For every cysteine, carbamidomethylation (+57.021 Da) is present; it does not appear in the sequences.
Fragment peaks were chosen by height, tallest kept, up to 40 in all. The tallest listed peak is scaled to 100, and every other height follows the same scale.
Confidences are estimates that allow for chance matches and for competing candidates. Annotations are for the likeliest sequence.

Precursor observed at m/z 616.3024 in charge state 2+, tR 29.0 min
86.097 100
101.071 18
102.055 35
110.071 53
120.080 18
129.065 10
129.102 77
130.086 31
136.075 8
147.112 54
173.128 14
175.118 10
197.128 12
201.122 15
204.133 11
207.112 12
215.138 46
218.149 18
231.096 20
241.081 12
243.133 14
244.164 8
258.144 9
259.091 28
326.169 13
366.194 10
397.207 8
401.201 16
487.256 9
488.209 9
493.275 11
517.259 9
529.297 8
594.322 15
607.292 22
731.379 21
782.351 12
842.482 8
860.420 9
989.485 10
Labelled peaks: 86.097 imm(L/I), 101.071 imm(Q), 102.055 a1, 110.071 imm(H), 120.080 imm(F), 129.102 y1-H2O, 130.086 y1-NH3, 147.112 y1, 201.122 y2-NH3, 215.138 internal EL-CO, 218.149 y2, 231.096 a2, 241.081 b2-H2O, 243.133 internal EL, 259.091 b2, 366.194 y6++, 487.256 y8++, 493.275 y4, 594.322 y5, 607.292 precursor-H2O++, 731.379 y6, 860.420 y7
Leading candidate: EELEHTFQAK [99%]
Chemical formula: C54H82N14O19
Monoisotopic mass: 1230.5881 Da
Explained intensity: 77%
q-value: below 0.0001
Taxon: Sparus aurata
Measured neutral mass: 1230.590 Da
Order taken from the database: F7-Q8

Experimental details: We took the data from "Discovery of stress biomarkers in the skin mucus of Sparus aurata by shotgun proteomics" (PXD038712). Sample: Sparus aurata. Recorded for this sample: material: skin mucus; treatment: hypoxia. Proteins were subjected to digestion with trypsin. Measurements were performed with Q Exactive as the instrument.